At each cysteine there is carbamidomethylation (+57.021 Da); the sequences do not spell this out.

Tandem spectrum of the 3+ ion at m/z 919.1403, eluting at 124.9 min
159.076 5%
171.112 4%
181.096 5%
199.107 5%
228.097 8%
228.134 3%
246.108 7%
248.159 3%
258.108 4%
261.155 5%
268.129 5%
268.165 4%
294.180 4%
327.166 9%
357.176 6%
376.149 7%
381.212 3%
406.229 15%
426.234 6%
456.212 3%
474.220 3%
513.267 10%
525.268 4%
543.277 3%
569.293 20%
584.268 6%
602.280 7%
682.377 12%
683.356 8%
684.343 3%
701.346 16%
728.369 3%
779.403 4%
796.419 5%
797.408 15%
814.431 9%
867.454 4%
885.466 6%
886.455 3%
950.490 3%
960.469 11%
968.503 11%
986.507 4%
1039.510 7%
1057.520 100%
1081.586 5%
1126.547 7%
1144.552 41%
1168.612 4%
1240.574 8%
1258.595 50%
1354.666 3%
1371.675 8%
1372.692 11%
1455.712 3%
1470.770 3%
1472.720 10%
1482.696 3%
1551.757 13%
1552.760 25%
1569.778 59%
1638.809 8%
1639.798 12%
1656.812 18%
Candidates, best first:
* SASVEQVLATLSPTLNSPYDLYGTTK [99%]
PTMs: none; Formula: C122H195N29O43; Monoisotopic mass: 2754.3964 Da; Share of listed intensity explained: 89%; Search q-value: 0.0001; Specificity: one end was not made by the enzyme; Order not fixed by the main ion series: S1-A2, V4-E5, G23-T24, T25-K26
Assignments: {"248.159": "y2", "406.229": "y4", "569.293": "y5", "682.377": "y6", "797.408": "y7", "960.469": "y8", "1057.520": "y9", "1144.552": "y10", "1258.595": "y11", "1371.675": "y12", "1472.720": "y13", "1569.778": "y14", "1656.812": "y15", "159.076": "b2", "246.108": "b3", "474.220": "b5", "602.280": "b6", "701.346": "b7", "814.431": "b8", "885.466": "b9", "986.507": "b10", "1039.510": "y9-H2O", "1126.547": "y10-H2O", "1240.574": "y11-H2O", "1455.712": "y13-NH3", "1551.757": "y14-H2O", "1552.760": "y14-NH3", "1638.809": "y15-H2O", "1639.798": "y15-NH3", "228.097": "b3-H2O", "327.166": "b4-H2O", "456.212": "b5-H2O", "584.268": "b6-H2O", "796.419": "b8-H2O", "867.454": "b9-H2O", "968.503": "b10-H2O", "1081.586": "b11-H2O", "1168.612": "b12-H2O", "171.112": "internal-PT-CO", "181.096": "internal-PT-H2O", "199.107": "internal-PT", "228.134": "internal-QV", "258.108": "internal-EQ", "357.176": "internal-VEQ", "376.149": "internal-PYD", "426.234": "internal-PTLN", "513.267": "internal-PTLNS"}

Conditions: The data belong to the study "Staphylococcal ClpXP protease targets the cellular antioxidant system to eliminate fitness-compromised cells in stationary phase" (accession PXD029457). Species: Staphylococcus aureus. Proteins were proteolysed with trypsin. Run on Orbitrap Fusion Lumos.